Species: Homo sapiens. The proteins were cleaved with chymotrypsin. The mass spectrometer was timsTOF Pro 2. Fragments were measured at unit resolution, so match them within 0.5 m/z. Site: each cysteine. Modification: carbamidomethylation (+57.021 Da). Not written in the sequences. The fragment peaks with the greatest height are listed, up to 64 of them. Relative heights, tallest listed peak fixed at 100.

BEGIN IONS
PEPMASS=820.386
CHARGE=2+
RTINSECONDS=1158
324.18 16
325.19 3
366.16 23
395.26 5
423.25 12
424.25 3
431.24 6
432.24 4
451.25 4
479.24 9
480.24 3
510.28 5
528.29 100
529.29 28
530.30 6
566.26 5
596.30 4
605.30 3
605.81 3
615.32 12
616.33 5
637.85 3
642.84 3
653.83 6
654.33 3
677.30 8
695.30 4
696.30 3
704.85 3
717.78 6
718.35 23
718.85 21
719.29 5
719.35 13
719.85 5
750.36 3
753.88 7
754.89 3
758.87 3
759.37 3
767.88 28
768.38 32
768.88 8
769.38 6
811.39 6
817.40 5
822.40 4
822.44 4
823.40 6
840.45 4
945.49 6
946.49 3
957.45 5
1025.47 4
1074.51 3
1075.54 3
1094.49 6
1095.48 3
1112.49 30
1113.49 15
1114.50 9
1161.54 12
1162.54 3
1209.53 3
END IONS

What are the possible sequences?
SYDISEKTTSPPEVS
Match confidence: firm, 99%

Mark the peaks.
ion	m/z
b3	366.16
y4	431.24
a4	451.25
b4	479.24
b4 iso1	480.24
y5-H2O	510.28
y5	528.29
y5 iso1	529.29
b5	566.26
y6	615.32
y6 iso1	616.33
y12++	637.85
b6-H2O	677.30
b6	695.30
b13++	718.35
b14++ or y14-H2O++	767.88
y8	817.40
b7	823.40
y9	945.49
y9 iso1	946.49
b9	1025.47
y10	1074.51
b10-H2O	1094.49
b10	1112.49
b10 iso1	1113.49
y11	1161.54
y11 iso1	1162.54
b11	1209.53

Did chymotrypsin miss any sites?
Missed cleavage count: 1; located after Y2.

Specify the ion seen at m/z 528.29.
At m/z 528.29: y5, corresponding to the last 5 residues (PPEVS), charge 1+.

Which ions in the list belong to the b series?
b3, b4, b5, b6, b7, b9, b10, b11 and b13.